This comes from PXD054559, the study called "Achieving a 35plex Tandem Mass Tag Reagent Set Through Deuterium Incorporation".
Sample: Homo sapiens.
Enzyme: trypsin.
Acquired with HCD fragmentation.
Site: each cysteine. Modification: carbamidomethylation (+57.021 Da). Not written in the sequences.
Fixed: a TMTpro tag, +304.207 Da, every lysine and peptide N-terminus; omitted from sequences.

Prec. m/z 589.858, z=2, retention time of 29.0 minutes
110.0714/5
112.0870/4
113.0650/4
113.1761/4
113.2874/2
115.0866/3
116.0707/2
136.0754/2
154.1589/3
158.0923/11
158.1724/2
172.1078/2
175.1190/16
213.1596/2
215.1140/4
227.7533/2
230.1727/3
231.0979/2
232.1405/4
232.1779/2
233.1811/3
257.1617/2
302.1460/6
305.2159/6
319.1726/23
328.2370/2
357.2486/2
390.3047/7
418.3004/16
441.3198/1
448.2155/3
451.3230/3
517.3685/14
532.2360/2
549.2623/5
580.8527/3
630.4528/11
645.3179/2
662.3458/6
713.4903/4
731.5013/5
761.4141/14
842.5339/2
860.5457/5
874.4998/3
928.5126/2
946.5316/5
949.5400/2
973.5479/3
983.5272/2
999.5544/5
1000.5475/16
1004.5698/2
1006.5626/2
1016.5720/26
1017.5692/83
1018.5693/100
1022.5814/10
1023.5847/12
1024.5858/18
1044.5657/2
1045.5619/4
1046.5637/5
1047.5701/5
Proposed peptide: IVLTESGR
Confidence: secure
Could also be: -
PTMs: only the fixed ones
Calculated mass: 1177.6991 Da
Intensity explained: 32%
Bond coverage: 7 of 7
Source protein: Isoform M1 of Pyruvate kinase PKM (PKM, P14618-2)
Residues: 429-436
Species: Homo sapiens
Measured neutral mass: 1177.701 Da
Order not fixed by the main ion series: none
Peak identities: 112.0870 = imm R-NH3 | 158.0923 = y1-NH3 | 175.1190 = y1 | 215.1140 = y2-NH3 | 232.1405 = y2 | 302.1460 = y3-NH3 | 305.2159 = whole tag | 319.1726 = y3 | 390.3047 = a1 | 418.3004 = b1 | 448.2155 = y4 | 517.3685 = b2 | 532.2360 = y5-NH3 | 549.2623 = y5 | 580.8527 = precursor-H2O(2+) | 630.4528 = b3 | 645.3179 = y6-NH3 | 662.3458 = y6 | 713.4903 = b4-H2O | 731.5013 = b4 | 761.4141 = y7 | 842.5339 = b5-H2O | 860.5457 = b5